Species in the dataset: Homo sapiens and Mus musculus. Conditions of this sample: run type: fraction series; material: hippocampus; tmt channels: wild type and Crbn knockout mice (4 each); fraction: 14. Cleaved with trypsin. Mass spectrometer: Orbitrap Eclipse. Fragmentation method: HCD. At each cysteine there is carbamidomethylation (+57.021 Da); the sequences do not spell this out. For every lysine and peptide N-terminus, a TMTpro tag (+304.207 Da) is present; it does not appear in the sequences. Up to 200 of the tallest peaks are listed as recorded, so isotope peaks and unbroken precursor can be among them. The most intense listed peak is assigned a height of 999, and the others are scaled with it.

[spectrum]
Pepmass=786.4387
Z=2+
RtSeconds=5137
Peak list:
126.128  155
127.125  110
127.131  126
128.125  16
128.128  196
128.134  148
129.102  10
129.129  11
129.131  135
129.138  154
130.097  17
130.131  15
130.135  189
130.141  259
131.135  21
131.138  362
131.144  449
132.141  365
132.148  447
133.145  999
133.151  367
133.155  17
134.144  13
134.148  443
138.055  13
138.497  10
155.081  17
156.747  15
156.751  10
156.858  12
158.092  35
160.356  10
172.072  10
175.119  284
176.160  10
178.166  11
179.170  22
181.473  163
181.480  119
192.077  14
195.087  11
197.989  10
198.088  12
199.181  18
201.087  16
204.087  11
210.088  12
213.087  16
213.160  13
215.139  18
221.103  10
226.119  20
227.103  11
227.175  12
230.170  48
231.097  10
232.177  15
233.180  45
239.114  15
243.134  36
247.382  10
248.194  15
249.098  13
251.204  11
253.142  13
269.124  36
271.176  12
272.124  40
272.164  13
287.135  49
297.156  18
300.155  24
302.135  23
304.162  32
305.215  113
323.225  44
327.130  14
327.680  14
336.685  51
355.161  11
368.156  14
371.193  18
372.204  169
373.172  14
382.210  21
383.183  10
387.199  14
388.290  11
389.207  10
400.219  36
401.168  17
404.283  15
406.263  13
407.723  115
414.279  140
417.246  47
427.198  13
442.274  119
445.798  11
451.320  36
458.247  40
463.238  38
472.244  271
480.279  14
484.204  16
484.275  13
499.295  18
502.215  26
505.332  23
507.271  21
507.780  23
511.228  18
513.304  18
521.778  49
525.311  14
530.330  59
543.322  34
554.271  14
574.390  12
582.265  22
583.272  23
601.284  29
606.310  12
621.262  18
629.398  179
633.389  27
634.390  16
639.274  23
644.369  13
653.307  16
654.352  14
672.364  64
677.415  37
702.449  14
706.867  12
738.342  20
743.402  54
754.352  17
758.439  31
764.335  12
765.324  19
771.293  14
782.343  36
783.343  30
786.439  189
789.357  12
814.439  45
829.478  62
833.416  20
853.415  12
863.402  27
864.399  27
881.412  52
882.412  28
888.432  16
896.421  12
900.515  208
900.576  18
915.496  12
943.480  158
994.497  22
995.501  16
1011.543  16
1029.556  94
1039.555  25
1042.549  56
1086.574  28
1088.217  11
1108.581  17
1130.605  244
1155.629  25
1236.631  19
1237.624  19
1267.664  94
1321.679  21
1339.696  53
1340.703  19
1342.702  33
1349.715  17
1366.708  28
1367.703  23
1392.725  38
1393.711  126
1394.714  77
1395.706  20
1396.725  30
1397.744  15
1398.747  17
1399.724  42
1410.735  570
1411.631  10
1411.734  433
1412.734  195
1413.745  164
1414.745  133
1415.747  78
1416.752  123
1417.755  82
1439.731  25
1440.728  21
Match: HTEAAEVLLER - 99%
Modifications: only the fixed ones
Calculated mass: 1570.8640 Da
Precursor mass error: -0.7 ppm
Bonds covered: 10 of 10
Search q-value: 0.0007
Organism: Mus musculus
Neutral mass: 1570.863 Da
Matched peaks: reporter at 126.128, reporter at 127.125, reporter at 127.131, reporter at 128.125, reporter at 128.128, reporter at 128.134, reporter at 129.129, reporter at 129.131, reporter at 129.138, reporter at 130.131, reporter at 130.135, reporter at 130.141, reporter at 131.135, reporter at 131.138, reporter at 131.144, reporter at 132.141, reporter at 132.148, reporter at 133.145, reporter at 133.151, reporter at 133.155, reporter at 134.144, reporter at 134.148, y1-NH3 at 158.092, y1 at 175.119, internal LL-CO at 199.181, internal EA at 201.087, internal TE-H2O at 213.087, internal VL at 213.160, internal LE-CO at 215.139, internal LL at 227.175, internal TE at 231.097, internal LE at 243.134, internal EAA at 272.124, y2-NH3 at 287.135, internal AEV at 300.155, internal TEA at 302.135, y2 at 304.162, cleaved tag at 305.215, internal AAEV at 371.193, internal TEAA at 373.172, y3-NH3 at 400.219, internal EAAE at 401.168, b5²⁺ at 407.723, a1 at 414.279, y3 at 417.246, b1 at 442.274, b6-H2O²⁺ at 463.238, b6²⁺ at 472.244, y4-NH3 at 513.304, b7²⁺ at 521.778, b2-H2O at 525.311, y4 at 530.330, b2 at 543.322, y5 at 629.398, a3 at 644.369, b3-H2O at 654.352, b3 at 672.364, b4 at 743.402, y6 at 758.439, precursor²⁺ at 786.439, b5 at 814.439, y7 at 829.478, y8 at 900.515, b6 at 943.480, y9-H2O at 1011.543, y9 at 1029.556, b7 at 1042.549, y10 at 1130.605, b8 at 1155.629